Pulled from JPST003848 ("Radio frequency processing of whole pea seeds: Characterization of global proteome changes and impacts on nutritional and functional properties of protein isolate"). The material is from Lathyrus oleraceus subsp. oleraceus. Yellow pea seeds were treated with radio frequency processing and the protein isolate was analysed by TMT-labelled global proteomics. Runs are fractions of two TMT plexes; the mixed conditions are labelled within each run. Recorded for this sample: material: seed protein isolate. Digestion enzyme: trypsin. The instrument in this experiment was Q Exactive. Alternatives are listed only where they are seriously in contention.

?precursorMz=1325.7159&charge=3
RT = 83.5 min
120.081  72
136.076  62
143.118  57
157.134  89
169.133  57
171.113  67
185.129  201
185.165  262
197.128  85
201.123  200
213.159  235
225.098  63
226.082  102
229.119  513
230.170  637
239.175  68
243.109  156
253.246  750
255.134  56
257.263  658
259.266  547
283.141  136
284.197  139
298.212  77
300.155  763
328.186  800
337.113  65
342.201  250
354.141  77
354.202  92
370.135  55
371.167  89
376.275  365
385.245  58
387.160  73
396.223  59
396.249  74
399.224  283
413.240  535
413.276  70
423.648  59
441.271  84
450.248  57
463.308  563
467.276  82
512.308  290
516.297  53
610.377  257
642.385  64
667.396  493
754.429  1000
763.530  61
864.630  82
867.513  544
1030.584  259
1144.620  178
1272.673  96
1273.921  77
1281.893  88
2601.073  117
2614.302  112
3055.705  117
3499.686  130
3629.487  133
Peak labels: y1+ +K(+229.16) 376.28 | y2+ +S 463.31 | y3+ +F 610.38 | y4+ +G 667.40 | y5+ +S 754.43 | y6+ +L 867.51 | y7+ +Y 1030.58 | y8+ +N 1144.62 | y9+ +Q 1272.67 | b2+ +VL 213.16 | b3+ +D 328.19 | b4+ +L 441.27 | b5+ +A 512.31 | a2+ 185.17 | a4+ 413.28 | int. PGQ 283.14 | int. LAI 298.21 | int. DLA 300.16 | int. LDL 342.20 | int. QNQ 371.17 | int. SGNQ 387.16 | int. PGQL 396.22 | int. LDLA 413.24 | int. PVNR 467.28 | immonium F 120.08 | immonium Y 136.08 | whole tag 230.17
Rank 1: VLDLAIPVNRPGQLQSFLLSGNQNQQNYLSGFSK(+229.16)
How sure: probable
Also possible: none close
Formula: C175[13C]4H285N48[15N]O53
Monoisotopic mass: 3974.1217 Da
Intensity explained: 60%
Backbone bonds with an ion: 13 of 33
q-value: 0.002
Observed mass: 3974.126 Da